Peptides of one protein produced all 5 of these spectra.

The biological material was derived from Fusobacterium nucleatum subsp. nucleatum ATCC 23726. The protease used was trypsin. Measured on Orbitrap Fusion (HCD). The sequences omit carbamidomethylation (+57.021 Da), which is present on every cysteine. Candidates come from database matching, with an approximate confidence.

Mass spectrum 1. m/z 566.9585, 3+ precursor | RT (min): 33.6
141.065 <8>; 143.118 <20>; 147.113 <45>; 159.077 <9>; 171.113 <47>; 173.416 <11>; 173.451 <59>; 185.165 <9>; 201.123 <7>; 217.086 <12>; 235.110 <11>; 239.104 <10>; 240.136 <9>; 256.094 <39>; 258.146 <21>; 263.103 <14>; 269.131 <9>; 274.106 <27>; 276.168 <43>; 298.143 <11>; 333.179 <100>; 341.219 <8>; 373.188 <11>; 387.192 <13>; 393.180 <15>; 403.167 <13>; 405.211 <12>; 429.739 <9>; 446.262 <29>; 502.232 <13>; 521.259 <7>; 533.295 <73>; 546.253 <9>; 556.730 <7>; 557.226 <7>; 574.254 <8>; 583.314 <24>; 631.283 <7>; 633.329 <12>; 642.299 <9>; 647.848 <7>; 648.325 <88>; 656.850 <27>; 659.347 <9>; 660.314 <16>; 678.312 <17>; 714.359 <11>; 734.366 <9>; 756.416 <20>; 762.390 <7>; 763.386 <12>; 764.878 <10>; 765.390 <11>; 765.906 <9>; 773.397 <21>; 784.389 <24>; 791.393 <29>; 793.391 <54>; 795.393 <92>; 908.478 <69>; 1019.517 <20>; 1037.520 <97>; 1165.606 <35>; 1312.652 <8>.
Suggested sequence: LGTDFKELFDSIGEK
Confidence: confident, 99%
Peak assignments: y3 (333.179) | y9 (1037.520) | y7 (795.393) | y6 (648.325) | y5 (533.295) | y8 (908.478) | y14^2 (793.391) | b2 (171.113) | y1 (147.113) | GTD-H2O internal (256.094) | y10 (1165.606) | b7 (791.393) | y4 (446.262) | y11^2 (656.850) | GTD internal (274.106) | y14-H2O^2 (784.389) | y10^2 (583.314) | y2-H2O (258.146) | b7-H2O (773.397) | a2 (143.118) | y9-H2O (1019.517) | DF internal (263.103) | b4 (387.192) | DF-CO internal (235.110) | y12^2 (714.359) | y13^2 (764.878) | GT internal (159.077) | GT-H2O internal (141.065) | y6-NH3 (631.283) | y11-H2O^2 (647.848) | SI internal (201.123)

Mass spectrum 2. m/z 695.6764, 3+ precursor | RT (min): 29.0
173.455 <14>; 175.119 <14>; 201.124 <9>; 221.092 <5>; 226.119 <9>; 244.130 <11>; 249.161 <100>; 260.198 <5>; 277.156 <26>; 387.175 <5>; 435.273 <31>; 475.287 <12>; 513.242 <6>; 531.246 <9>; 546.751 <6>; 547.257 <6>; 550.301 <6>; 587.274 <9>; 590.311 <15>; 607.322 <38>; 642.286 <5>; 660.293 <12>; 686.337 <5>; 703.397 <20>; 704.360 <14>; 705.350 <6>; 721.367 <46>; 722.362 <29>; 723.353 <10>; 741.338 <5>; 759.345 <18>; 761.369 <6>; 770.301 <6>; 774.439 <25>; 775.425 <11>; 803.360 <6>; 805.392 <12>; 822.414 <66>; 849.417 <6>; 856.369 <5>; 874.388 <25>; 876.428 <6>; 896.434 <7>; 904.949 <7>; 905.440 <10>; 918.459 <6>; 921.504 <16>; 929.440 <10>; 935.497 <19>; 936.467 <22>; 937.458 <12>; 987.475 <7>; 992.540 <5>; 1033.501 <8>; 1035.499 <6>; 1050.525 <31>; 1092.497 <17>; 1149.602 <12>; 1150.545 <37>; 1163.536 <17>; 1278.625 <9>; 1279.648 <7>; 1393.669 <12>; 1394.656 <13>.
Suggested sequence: YIATDKDEVDITNGDFLR
Confidence: confident, 99%
Peak assignments: a2 (249.161) | y7 (822.414) | y6 (721.367) | y5 (607.322) | b10 (1150.545) | y3 (435.273) | y9 (1050.525) | b2 (277.156) | y8 (935.497) | y1 (175.119) | y7-NH3 (805.392) | y12 (1393.669) | y10 (1149.602) | DK internal (244.130) | y11 (1278.625) | y9-NH3 (1033.501) | y16^2 (904.949) | y16-NH3^2 (896.434) | y4 (550.301) | b9 (1035.499) | y8-NH3 (918.459)
Further peaks fit a co-eluting peptide: YGITREEQDAFALDSQLK, charge 3, m/z 695.35; its peaks: b2 (221.092) | y2 (260.198) | y4 (475.287) | y6 (703.397) | y7 (774.439) | b7 (849.417) | y8 (921.504) | y9 (992.540) | b9 (1092.497) | b10 (1163.536)

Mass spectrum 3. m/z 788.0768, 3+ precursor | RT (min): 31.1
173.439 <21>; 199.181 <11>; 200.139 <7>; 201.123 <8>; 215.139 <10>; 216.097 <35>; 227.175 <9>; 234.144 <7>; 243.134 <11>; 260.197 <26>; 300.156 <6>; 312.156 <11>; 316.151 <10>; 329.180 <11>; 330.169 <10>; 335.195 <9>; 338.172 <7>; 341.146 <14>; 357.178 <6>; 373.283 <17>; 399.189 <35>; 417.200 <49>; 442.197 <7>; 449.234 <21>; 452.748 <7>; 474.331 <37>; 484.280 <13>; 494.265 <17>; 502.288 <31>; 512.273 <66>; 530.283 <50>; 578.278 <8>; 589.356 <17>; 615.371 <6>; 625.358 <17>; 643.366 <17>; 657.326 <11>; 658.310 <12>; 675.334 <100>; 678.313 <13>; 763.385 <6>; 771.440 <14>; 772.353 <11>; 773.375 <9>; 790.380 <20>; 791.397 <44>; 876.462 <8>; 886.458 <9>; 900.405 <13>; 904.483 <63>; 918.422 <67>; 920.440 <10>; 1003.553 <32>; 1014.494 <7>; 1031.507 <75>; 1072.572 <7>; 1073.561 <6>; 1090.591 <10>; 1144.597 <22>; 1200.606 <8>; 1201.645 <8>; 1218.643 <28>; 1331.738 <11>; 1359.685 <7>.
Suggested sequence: AKYEGELLVSQIIENPENTSK
Confidence: confident, 99%
Peak assignments: y6 (675.334) | y9 (1031.507) | y8 (918.422) | b8 (904.483) | b7 (791.397) | SQ internal (216.097) | b9 (1003.553) | b11 (1218.643) | y10 (1144.597) | y4 (449.234) | ENP internal (341.146) | y8-H2O (900.405) | b6 (678.313) | QIIE internal (484.280) | y6-NH3 (658.310) | b12 (1331.738) | y6-H2O (657.326) | LL-CO internal (199.181) | y7-NH3 (772.353) | EL internal (243.134) | EL-CO internal (215.139) | b10 (1090.591) | y3 (335.195) | LL internal (227.175) | y5 (578.278) | y6^2 (338.172) | y2 (234.144) | b2 (200.139) | PENT internal (442.197) | y12 (1359.685) | b10-H2O (1072.572) | b8^2 (452.748) | GEL internal (300.156) | b10-NH3 (1073.561) | IEN internal (357.178)

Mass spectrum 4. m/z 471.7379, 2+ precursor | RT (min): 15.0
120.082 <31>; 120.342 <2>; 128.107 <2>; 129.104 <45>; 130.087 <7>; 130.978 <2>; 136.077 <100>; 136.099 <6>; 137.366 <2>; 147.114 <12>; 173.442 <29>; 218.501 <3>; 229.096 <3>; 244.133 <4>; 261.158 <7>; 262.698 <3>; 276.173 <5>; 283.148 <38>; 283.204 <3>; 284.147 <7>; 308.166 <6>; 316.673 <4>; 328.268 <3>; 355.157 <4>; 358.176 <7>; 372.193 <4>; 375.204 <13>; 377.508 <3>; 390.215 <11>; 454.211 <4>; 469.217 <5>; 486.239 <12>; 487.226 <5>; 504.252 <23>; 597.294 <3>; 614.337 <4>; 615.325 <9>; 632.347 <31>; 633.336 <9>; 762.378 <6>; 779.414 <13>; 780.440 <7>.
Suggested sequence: YFKENNK
Confidence: confident, 98%
Peak assignments: imm(Y) (136.077) | y1-H2O (129.104) | a2 (283.148) | imm(F) (120.082) | y5 (632.347) | y4 (504.252) | y3 (375.204) | y6 (779.414) | y4-H2O (486.239) | y1 (147.114) | y6^2 (390.215) | y5-NH3 (615.325) | y1-NH3 (130.087) | y3-NH3 (358.176) | y2 (261.158) | y6-NH3 (762.378) | y5-NH3^2 (308.166) | FK internal (276.173) | y4-NH3 (487.226) | y5-H2O (614.337) | KEN internal (372.193) | y2-NH3 (244.133) | y5^2 (316.673) | NN internal (229.096)

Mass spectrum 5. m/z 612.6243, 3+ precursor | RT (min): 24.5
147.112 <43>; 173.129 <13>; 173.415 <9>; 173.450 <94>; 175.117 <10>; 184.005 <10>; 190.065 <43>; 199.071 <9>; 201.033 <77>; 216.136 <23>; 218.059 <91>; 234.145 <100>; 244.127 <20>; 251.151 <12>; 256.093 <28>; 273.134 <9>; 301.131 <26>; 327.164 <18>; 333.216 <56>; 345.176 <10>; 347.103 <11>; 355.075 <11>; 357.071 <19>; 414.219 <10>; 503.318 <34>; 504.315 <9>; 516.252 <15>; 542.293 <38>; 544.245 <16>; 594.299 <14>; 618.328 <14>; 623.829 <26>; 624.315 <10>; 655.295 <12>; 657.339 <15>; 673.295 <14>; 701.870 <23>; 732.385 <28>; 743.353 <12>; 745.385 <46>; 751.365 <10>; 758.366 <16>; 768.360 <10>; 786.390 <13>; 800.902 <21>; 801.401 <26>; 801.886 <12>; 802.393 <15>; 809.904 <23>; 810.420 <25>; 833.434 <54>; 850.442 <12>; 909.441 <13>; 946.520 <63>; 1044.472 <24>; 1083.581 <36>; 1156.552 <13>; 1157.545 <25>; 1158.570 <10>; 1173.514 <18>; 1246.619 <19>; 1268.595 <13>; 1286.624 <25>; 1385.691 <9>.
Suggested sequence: GCESGVYHLTNDGIVSK
Confidence: confident, 99%
Peak assignments: y2 (234.145) | b2 (218.059) | y9 (946.520) | y3 (333.216) | y8 (833.434) | y14^2 (745.385) | a2 (190.065) | y1 (147.112) | y10^2 (542.293) | y10 (1083.581) | y5 (503.318) | y7 (732.385) | YH internal (301.131) | y15-NH3^2 (801.401) | y11^2 (623.829) | y13^2 (701.870) | y15^2 (809.904) | y2-H2O (216.136) | y15-H2O^2 (800.902) | SGV internal (244.127) | HL internal (251.151) | b3 (347.103) | y13-NH3 (1385.691) | YH-CO internal (273.134)

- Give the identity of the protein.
  dTDP-4-dehydrorhamnose reductase (rfbD, D5RFH7).

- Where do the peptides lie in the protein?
  LGTDFKELFDSIGEK (11-25), YIATDKDEVDITNGDFLR (26-43), AKYEGELLVSQIIENPENTSK (138-158), GCESGVYHLTNDGIVSK (216-232), YFKENNK (292-298).

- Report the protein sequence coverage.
  Coverage: 78 of 307 residues, 25%.